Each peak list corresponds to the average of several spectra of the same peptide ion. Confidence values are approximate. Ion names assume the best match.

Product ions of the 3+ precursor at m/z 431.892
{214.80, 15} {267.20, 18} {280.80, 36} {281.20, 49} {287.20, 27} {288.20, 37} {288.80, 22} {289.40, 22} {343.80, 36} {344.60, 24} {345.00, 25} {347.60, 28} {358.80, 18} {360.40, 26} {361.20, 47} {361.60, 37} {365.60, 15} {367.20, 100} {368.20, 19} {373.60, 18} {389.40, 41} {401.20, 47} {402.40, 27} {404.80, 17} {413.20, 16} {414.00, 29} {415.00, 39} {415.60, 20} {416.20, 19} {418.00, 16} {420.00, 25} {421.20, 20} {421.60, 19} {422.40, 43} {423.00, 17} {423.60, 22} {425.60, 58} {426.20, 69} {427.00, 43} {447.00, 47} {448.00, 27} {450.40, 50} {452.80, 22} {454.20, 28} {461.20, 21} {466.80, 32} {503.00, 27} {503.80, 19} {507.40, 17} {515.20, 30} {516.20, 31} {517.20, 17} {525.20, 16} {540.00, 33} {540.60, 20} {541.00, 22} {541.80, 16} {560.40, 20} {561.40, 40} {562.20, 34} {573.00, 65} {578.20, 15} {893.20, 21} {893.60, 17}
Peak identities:
- 288.20: y2
- 401.20: y3
- 516.20: y4
- 287.20: y5++
- 367.20: y6++
- 466.80: y8++
- 540.00: y9++
- 561.40: b5
- 281.20: b5++
- 361.20: b6++
- 893.20: b8
- 447.00: b8++
- 560.40: b10++
- 426.20: precursor-H2O+++
Top candidate: ITFAQC(cam)GDLIR
How sure: 0.99
Elemental formula: C56H92N16O17S
Cleavages seen: 8 of 10
Residues whose order the peaks leave open: I1-T2, A4-Q5

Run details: Material from Danio rerio was analysed. Precursors were fragmented using CID. Fragment tolerance: 0.5 m/z.